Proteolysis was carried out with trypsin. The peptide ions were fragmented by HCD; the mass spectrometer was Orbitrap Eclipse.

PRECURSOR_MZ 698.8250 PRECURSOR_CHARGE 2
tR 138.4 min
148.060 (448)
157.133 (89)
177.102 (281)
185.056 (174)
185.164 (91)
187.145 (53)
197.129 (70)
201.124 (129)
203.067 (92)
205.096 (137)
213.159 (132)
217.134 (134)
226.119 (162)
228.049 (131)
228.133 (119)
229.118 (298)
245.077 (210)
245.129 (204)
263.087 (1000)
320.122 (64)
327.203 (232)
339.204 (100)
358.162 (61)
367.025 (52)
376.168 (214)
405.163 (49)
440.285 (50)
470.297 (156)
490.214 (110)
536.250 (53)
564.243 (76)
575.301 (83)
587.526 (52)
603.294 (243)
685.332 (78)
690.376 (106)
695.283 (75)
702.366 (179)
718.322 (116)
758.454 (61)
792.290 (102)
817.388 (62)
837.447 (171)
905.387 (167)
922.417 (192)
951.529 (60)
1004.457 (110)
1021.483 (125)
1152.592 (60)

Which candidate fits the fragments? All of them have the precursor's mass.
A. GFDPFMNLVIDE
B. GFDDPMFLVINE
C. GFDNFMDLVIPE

Which one? A, GFDPFMNLVIDE. A count of matched b and y ions gives 10 for A, 3 for B and 3 for C.

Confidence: 99%
What each peak is: 148.060 -> y1 +E, 263.087 -> y2 +D, 376.168 -> y3 +I, 702.366 -> y6 +NLV, 205.096 -> b2 +GF, 320.122 -> b3 +D, 564.243 -> b5 +PF, 695.283 -> b6 +M, 922.417 -> b8 +NL, 1021.483 -> b9 +V, 245.077 -> y2-H2O, 358.162 -> y3-H2O, 685.332 -> y6-NH3, 905.387 -> b8-NH3, 1004.457 -> b9-NH3, 177.102 -> a2, 536.250 -> a5, 185.164 -> int(LV-CO), 201.124 -> int(ID-CO), 213.159 -> int(LV), 217.134 -> int(PF-CO), 228.133 -> int(NL), 229.118 -> int(ID), 245.129 -> int(PF), 327.203 -> int(NLV), 440.285 -> int(NLVI), 490.214 -> int(PFMN), 603.294 -> int(PFMNL)